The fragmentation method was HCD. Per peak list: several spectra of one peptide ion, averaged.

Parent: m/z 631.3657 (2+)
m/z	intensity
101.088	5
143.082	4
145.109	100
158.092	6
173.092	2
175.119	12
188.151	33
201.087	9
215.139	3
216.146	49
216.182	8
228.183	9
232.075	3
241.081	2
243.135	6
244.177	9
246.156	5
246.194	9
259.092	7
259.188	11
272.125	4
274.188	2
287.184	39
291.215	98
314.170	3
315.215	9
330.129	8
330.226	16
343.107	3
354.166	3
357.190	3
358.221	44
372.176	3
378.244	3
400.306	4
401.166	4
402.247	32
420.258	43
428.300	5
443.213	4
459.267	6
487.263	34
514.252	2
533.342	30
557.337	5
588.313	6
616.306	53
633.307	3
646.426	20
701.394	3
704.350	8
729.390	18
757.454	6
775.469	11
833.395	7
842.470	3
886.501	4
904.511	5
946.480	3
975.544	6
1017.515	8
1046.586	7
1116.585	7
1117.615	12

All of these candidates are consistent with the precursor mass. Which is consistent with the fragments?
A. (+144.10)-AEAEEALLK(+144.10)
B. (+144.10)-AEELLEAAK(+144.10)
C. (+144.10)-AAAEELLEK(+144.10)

(+144.10)-AAAEELLEK(+144.10), option C.

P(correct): 99%
Peaks accounted for: y1 (291.215) | y2 (420.258) | y3 (533.342) | y4 (646.426) | y5 (775.469) | y6 (904.511) | y7 (975.544) | y8 (1046.586) | b1 (216.146) | b2 (287.184) | b3 (358.221) | b4 (487.263) | b5 (616.306) | b6 (729.390) | b7 (842.470) | y1-NH3 (274.188) | y2-H2O (402.247) | y5-H2O (757.454) | y6-H2O (886.501) | a1 (188.151) | a2 (259.188) | a3 (330.226) | a4 (459.267) | a5 (588.313) | a6 (701.394) | int AA (143.082) | int AE-CO (173.092) | int AE (201.087) | int EL-CO (215.139) | int EE-H2O (241.081) | int EL (243.135) | int EE (259.092) | int AAE (272.125) | int AEE (330.129) | int EEL-H2O (354.166) | int EEL (372.176) | int AAEE (401.166) | int AEEL (443.213) | whole tag (145.109)